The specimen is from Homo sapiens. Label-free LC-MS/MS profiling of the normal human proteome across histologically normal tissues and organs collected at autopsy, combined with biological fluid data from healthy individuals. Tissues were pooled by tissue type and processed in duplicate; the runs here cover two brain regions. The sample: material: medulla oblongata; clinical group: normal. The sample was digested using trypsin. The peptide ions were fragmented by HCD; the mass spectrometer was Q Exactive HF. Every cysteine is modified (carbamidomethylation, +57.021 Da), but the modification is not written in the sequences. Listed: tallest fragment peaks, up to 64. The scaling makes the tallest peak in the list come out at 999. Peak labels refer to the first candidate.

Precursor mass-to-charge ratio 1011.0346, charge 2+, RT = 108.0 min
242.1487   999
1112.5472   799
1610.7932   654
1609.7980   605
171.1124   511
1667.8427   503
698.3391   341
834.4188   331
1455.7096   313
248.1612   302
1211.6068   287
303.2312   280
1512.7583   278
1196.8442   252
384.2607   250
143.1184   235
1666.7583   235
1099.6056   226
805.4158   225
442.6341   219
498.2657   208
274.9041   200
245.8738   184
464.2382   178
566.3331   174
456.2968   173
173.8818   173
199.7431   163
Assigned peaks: y2 +TK at 248.1612, y4 +TD at 464.2382, y6 +YA at 698.3391, y10 at 1112.5472, y11 +V at 1211.6068, y13 +PF at 1455.7096, y14 +G at 1512.7583, y15 +P at 1609.7980, y15 2+ at 805.4158, b2 +GL at 171.1124, b3 +A at 242.1487, b7 at 566.3331, a2 at 143.1184, y15 isotope at 1610.7932
Best hit: GLALGPGPFVTALEYATDTK (0.99)
Modified residues: none
Chemical formula: C93H145N21O29
Theoretical neutral mass: 2020.0517 Da
Share of listed intensity explained: 63%
Bond coverage: 10 of 19
Source protein: Haloacid dehalogenase-like hydrolase domain-containing protein 2 (HDHD2, Q9H0R4)
Location: 154-173
Neutral mass: 2020.055 Da
Order not fixed by the main ion series: G1-L2, L4-G5, P8-F9, T11-E14, Y15-A16, T17-D18, T19-K20